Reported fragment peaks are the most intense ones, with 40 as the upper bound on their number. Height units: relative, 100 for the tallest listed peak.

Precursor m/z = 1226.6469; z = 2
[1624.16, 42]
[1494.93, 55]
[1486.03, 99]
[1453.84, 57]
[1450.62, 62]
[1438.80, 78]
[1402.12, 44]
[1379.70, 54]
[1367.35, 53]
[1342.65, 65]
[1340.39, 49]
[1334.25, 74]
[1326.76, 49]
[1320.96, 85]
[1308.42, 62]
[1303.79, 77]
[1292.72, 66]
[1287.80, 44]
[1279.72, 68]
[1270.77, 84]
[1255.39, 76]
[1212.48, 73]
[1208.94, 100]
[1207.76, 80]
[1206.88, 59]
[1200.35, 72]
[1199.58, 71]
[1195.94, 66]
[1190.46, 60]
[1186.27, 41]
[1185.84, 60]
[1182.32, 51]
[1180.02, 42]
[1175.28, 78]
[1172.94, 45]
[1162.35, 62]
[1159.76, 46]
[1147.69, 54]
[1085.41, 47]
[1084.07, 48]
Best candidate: [Gln->pyro-Glu]-QLLANYSQVPQNLIEAIVDANR [55%] / something else [45%]
Neutral mass: 2451.279 Da
Ions assigned: no assignments

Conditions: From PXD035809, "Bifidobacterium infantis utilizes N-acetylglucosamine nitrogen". Species listed for the study: Bifidobacterium longum subsp. infantis and Bifidobacterium longum subsp. infantis ATCC 15697 = JCM 1222 = DSM 20088. The sample: strain: ATCC 15697 (UMA 272); material: cells; medium: modified MRS with L-cysteine 0.03% only; time: mid-exponential phase. Proteins were proteolysed with trypsin. MS/MS acquired on Orbitrap Fusion. MS2 resolution: low (0.5 m/z tolerance).